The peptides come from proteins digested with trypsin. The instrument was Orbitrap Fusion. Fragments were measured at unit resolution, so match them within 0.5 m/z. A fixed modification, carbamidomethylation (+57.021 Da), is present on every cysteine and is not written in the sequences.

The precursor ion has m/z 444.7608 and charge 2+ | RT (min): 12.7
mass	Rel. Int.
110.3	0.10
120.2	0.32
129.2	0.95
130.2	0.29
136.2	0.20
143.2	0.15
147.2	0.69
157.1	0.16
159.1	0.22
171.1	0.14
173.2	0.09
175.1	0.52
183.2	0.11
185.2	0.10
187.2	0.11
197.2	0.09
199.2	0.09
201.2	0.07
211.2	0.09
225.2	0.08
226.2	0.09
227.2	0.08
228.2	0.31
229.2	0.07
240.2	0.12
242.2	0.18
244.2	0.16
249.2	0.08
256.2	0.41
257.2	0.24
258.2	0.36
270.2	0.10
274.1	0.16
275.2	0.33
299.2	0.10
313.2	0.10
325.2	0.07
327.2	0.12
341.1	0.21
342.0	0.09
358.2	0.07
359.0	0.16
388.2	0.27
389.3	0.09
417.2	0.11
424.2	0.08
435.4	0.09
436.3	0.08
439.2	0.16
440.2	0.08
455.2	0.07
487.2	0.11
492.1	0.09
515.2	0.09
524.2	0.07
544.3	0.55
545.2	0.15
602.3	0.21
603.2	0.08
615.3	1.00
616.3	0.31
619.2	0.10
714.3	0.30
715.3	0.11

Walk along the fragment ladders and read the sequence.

For the precursor at m/z 444.7608 in charge state 2+, the neutral mass is 887.507 Da.

y series, read from the C-terminus, starting from water plus a proton (19.018):
y1 147.2: +128.2 = K/Q
y2 275.2: +128.0 = K/Q
y3 388.2: +113.0 = L/I
y4 487.2: +99.0 = V
y5 544.3: +57.1 = G
y6 615.3: +71.0 = A
y7 714.3: +99.0 = V
MH+ exceeds the last y ion by 174.2, corresponding to perhaps S + S

Here is the b series, read from the N-terminus and starting from a proton (1.007):
b2 175.1: +174.1 = perhaps S + S
b3 274.1: +99.0 = V

Result: <174.1>VAGVL(K/Q)(K/Q), incomplete where a mass is shown. L is written for L/I.

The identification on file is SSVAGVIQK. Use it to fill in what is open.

174.1 = SS (calculated 174.064)
The whole peptide comes to 887.508 Da, against 887.507 measured.

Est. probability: 99%
Peak assignments: y1 (147.2); y2 (275.2); y3 (388.2); y4 (487.2); y4^2 (244.2); y5 (544.3); y6 (615.3); y7 (714.3); b2 (175.1); b3 (274.1); b2-H2O (157.1); b3-H2O (256.2); b4-H2O (327.2); y3 M+1 (389.3); y5 M+1 (545.2); y6 M+1 (616.3); y7 M+1 (715.3)